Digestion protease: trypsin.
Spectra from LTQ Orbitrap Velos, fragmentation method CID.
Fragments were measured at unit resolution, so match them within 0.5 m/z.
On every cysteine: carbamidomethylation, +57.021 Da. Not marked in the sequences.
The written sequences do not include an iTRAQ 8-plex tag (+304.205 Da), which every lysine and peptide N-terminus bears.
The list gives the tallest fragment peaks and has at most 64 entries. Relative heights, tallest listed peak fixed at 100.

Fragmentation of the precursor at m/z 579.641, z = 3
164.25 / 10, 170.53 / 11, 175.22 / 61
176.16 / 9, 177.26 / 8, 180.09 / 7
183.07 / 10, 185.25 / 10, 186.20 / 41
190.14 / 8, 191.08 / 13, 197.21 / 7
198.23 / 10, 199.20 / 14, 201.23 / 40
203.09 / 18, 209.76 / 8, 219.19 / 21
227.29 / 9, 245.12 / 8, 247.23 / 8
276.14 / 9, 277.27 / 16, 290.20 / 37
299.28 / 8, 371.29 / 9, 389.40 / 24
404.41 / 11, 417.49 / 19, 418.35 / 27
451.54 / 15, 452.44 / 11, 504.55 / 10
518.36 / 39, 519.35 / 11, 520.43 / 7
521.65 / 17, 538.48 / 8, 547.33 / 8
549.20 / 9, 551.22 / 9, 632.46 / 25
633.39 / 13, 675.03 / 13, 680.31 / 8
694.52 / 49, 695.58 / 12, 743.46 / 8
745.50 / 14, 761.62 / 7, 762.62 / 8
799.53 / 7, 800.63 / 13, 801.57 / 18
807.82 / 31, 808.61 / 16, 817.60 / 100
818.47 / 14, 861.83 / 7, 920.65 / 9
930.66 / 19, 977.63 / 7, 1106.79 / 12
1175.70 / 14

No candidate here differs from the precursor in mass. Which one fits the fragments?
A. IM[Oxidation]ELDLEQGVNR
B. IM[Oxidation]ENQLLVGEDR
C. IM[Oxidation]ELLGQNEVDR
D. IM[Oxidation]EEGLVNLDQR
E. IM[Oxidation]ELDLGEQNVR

(C)

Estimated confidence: 0.99
Explained peaks: 175.22 (y1), 209.76 (b1(2+)), 290.20 (y2), 371.29 (y3-18), 389.40 (y3), 418.35 (b1), 518.36 (y4), 519.35 (y4 13C), 632.46 (y5), 633.39 (y5 13C), 675.03 (b9(2+)), 694.52 (b3), 695.58 (b3 13C), 799.53 (y7-18), 807.82 (b4), 817.60 (y7), 818.47 (y7 13C), 920.65 (b5), 930.66 (y8), 977.63 (b6)